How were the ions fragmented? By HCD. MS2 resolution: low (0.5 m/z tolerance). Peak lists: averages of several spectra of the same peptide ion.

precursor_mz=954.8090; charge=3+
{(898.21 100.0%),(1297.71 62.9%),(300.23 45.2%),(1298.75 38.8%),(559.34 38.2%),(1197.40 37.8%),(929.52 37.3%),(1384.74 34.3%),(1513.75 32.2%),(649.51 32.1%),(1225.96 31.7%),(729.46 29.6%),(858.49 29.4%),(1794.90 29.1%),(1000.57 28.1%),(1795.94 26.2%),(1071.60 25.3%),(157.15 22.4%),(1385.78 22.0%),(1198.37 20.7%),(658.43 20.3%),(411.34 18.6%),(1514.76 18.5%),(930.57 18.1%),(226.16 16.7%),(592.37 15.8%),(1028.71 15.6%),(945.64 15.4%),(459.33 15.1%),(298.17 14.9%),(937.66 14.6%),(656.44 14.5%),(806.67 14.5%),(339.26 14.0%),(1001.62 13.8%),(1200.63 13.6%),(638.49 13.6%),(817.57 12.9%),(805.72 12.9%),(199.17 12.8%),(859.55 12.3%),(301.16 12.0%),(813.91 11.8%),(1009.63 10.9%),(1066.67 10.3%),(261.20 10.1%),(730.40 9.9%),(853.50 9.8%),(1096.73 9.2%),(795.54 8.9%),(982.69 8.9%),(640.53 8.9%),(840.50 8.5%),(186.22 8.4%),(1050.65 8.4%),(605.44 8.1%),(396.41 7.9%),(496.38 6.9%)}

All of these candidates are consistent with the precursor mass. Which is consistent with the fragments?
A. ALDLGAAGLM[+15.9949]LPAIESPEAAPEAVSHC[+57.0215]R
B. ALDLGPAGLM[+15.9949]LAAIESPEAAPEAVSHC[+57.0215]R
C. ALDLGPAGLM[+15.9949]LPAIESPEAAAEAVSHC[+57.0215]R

The answer is C. Matches (b and y ions) = 8 for A, 10 for B and 19 for C.

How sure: 99%
Explained peaks: {"559.34": "y4", "658.43": "y5", "729.46": "y6", "858.49": "y7", "929.52": "y8", "1000.57": "y9", "1071.60": "y10", "1200.63": "y11", "1297.71": "y12", "649.51": "y12++", "1384.74": "y13", "1513.75": "y14", "813.91": "y15++", "1794.90": "y17", "898.21": "y17++", "1197.40": "y23++", "1225.96": "y24++", "817.57": "y24+++", "300.23": "b3", "638.49": "b7", "945.64": "y18-H2O++", "396.41": "b4-NH3", "937.66": "b10-H2O", "1050.65": "b11-H2O", "157.15": "a2 or y1-H2O", "840.50": "y7-H2O or y16-H2O++", "730.40": "y6 isotope", "859.55": "y7 isotope", "930.57": "y8 isotope", "1001.62": "y9 isotope", "1298.75": "y12 isotope", "1385.78": "y13 isotope", "1514.76": "y14 isotope", "1795.94": "y17 isotope"}